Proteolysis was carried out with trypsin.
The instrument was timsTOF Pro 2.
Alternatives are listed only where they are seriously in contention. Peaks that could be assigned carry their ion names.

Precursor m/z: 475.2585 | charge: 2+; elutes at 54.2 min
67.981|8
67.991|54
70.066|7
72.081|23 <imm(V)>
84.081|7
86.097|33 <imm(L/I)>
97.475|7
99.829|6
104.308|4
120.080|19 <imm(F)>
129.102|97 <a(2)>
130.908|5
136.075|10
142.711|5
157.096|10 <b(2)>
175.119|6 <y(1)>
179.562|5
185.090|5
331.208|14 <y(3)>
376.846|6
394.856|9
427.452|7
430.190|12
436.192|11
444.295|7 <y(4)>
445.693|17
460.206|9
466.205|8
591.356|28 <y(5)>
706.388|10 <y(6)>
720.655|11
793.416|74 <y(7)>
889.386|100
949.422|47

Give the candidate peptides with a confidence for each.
{"GVSDFLGVR": "very strong, 99%"}

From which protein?
Small ribosomal subunit protein uS12m (RPS12, P15755), residues 100 to 108.

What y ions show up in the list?
y1, y3, y4, y5, y6 and y7.

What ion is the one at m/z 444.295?
The peak at m/z 444.295 belongs to y(4), i.e. the last 4 residues (LGVR), charge 1+.